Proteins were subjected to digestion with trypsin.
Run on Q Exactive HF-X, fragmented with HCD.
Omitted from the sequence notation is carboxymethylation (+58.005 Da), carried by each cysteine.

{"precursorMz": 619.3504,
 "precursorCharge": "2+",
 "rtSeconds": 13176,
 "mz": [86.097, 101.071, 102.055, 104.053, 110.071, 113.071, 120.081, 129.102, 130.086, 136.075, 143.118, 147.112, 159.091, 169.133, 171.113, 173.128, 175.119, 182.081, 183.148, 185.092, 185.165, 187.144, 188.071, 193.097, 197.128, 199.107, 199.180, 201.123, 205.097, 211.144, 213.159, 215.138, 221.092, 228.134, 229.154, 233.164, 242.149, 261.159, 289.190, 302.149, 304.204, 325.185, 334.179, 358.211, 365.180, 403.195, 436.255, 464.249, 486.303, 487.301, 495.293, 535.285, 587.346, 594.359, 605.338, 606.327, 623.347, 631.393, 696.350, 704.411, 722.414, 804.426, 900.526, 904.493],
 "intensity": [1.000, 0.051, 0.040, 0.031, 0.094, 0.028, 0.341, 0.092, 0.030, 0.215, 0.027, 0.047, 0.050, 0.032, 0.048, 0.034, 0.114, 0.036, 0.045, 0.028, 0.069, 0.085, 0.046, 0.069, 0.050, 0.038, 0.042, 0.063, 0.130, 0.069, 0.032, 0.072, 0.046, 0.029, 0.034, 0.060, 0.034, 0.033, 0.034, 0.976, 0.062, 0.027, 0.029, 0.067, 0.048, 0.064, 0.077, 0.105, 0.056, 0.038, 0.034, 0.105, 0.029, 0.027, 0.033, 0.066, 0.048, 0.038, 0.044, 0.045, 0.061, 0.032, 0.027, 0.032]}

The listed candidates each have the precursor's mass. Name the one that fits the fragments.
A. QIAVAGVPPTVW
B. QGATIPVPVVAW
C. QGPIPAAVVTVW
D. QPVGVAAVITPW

Option: D; peptide: QPVGVAAVITPW. The b and y ion matches total 2 for A, 1 for B, 1 for C and 6 for D.

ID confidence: confident
Fragment ions:
imm(L/I) 86.097
a(1) 101.071
internal VA-CO 143.118
imm(W) 159.091
internal PV-CO 169.133
internal VA 171.113
internal VI-CO 185.165
internal IT-CO 187.144
internal PV 197.128
internal TP 199.107
y(1) 205.097
internal VI 213.159
internal IT 215.138
internal GVA 228.134
internal VAA 242.149
y(2) 302.149
b(3) 325.185
b(4)-NH3 365.180
y(3) 403.195
b(5)-NH3 464.249
internal PVGVAA 495.293
b(6)-NH3 535.285
b(7)-H2O 605.338
b(7)-NH3 606.327
b(7) 623.347
b(8)-H2O 704.411
b(8) 722.414